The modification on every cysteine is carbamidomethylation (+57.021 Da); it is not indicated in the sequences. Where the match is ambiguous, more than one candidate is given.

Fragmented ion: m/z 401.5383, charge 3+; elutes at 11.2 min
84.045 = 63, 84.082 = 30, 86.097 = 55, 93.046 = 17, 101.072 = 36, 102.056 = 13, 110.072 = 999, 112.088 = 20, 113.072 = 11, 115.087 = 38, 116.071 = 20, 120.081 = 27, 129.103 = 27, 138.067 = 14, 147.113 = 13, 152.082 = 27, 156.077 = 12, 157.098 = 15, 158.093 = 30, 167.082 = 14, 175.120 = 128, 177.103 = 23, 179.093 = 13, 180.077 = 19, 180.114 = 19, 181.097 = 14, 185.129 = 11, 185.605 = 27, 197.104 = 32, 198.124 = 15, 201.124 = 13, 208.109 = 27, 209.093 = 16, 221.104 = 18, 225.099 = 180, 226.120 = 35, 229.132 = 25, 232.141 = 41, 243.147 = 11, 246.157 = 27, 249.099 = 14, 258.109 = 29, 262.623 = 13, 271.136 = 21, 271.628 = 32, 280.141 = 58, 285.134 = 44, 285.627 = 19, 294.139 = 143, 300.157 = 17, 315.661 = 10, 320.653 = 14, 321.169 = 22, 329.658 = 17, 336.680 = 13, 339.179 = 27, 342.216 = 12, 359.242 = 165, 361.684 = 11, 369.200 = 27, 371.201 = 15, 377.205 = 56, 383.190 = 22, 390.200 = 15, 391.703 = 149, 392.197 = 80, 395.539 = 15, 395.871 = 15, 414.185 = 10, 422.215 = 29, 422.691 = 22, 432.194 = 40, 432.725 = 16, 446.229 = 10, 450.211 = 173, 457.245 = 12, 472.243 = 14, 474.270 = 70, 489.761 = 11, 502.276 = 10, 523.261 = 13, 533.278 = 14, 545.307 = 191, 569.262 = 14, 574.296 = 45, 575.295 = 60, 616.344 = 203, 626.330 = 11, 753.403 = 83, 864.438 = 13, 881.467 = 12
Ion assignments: y1 +R = 175.120; y2 +A = 246.157; y3 +L = 359.242; y4 +D = 474.270; y5 +A = 545.307; y6 +A = 616.344; y7 +H = 753.403; y7(2+) = 377.205; y8 +Q = 881.467; y9(2+) +P = 489.761; y10(2+) +S = 533.278; b2 +HS = 225.099; b4 +PQ = 450.211; b5(2+) +H = 294.139; b6(2+) +A = 329.658; b8(2+) +AD = 422.691; y1-17 = 158.093; y2-17 = 229.132; y3-17 = 342.216; y4-17 = 457.245; y8-17 = 864.438; y8-17(2+) = 432.725; b5-18 = 569.262; b5-18(2+) = 285.134; b5-17(2+) = 285.627; b6-18(2+) = 320.653; a2 = 197.104; a4 = 422.215; parent-18(3+) = 395.539; internal LA = 185.129; internal PQ-28 = 198.124; internal PQ = 226.120; internal AAD = 258.109; internal HAA = 280.141; internal ADL = 300.157; Imm-Q-17 = 84.045; Imm-L/I = 86.097; Imm-Q = 101.072; Imm-H = 110.072; Imm-R-17 = 112.088; parent-18(3+) iso1 = 395.871
Peptide call: HSPQHAADLAR [99%]
Monoisotopic mass: 1201.5952 Da
Error: -1.8 ppm
Explained intensity: 72%
Backbone bonds with an ion: 10 of 10
Stretches of unproven order: none

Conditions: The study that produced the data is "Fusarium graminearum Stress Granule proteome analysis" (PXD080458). Species sampled: Fusarium graminearum. The sample: extract: stress granule-enriched fraction. The digestion used trypsin. Data were collected on Q Exactive.